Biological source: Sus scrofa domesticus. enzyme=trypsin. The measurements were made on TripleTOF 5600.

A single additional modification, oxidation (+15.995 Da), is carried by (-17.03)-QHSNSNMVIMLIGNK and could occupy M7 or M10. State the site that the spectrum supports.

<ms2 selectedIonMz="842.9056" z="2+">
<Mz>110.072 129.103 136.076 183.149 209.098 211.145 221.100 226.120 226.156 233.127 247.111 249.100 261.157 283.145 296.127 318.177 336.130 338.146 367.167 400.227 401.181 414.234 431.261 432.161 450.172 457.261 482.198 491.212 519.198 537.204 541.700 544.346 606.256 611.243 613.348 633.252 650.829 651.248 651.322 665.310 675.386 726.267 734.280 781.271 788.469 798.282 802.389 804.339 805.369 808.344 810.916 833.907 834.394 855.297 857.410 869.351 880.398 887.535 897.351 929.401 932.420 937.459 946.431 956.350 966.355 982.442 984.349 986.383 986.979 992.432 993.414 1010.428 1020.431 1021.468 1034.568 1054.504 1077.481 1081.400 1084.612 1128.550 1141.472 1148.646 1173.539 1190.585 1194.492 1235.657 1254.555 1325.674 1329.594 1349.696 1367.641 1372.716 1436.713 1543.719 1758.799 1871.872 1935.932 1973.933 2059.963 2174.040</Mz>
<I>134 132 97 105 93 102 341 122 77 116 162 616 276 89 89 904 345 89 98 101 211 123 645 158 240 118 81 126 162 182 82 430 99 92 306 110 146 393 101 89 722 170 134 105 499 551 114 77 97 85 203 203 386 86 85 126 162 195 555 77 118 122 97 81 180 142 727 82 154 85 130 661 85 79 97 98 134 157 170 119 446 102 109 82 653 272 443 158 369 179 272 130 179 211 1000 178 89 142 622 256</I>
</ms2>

M7 carries the modification: (-17.03)-QHSNSNM(+15.99)VIMLIGNK. It is M7, and not M10, that fits y6 at 675.386, b8 at 897.351 and b9 at 1010.428.

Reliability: 90%
Peak annotations:
m/z 261.157: y2
m/z 318.177: y3
m/z 431.261: y4
m/z 544.346: y5
m/z 675.386: y6
m/z 788.469: y7
m/z 887.535: y8
m/z 1034.568: y9
m/z 1235.657: y11
m/z 1349.696: y12
m/z 1436.713: y13
m/z 249.100: b2
m/z 336.130: b3
m/z 450.172: b4
m/z 537.204: b5
m/z 651.248: b6
m/z 798.282: b7
m/z 897.351: b8
m/z 1010.428: b9
m/z 1141.472: b10
m/z 1254.555: b11
m/z 1367.641: b12
m/z 129.103: y1-H2O
m/z 414.234: y4-NH3
m/z 1084.612: y10-CH4SO
m/z 1372.716: y13-CH4SO
m/z 432.161: b4-H2O
m/z 519.198: b5-H2O
m/z 734.280: b7-CH4SO
m/z 946.431: b9-CH4SO
m/z 992.432: b9-H2O
m/z 993.414: b9-NH3
m/z 1077.481: b10-CH4SO
m/z 221.100: a2
m/z 869.351: a8
m/z 982.442: a9
m/z 810.916: precursor-CH4SO^2
m/z 833.907: precursor-H2O^2
m/z 834.394: precursor-NH3^2
m/z 247.111: int M(+15.99)V
m/z 110.072: immonium H